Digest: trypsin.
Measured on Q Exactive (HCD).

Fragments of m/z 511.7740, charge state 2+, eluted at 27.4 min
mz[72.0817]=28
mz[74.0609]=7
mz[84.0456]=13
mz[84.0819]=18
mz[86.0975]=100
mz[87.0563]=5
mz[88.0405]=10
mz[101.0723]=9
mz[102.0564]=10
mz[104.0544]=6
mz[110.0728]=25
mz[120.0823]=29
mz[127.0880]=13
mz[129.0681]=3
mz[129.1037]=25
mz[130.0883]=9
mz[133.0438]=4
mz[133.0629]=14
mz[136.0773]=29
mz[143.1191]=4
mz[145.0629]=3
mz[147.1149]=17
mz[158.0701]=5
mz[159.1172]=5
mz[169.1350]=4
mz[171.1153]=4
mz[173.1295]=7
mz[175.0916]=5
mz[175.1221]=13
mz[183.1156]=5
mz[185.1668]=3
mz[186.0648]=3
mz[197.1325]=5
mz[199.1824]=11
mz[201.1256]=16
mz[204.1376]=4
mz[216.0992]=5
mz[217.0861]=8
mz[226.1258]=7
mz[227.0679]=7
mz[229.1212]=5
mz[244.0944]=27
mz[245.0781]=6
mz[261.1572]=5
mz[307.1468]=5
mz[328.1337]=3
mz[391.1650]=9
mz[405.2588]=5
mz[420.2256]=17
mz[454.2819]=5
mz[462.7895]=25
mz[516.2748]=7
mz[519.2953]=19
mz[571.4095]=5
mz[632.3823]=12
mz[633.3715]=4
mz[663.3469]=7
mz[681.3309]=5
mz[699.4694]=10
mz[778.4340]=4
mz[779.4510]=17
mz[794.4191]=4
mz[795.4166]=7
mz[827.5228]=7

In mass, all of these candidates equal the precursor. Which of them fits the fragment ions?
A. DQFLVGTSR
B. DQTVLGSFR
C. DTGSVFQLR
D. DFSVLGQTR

The answer is DQFLVGTSR, option A.

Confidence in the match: 99%
Peak labels:
imm. V 72.08
imm. T 74.06
imm. Q-NH3 84.05
imm. L/I 86.10
a1+ 88.04
imm. Q 101.07
imm. F 120.08
y1+ 175.12
a2+ 216.10
b2-NH3+ 227.07
b2+ 244.09
b3+ 391.17
y4+ 420.23
y5+ 519.30
y6+ 632.38
y7+ 779.45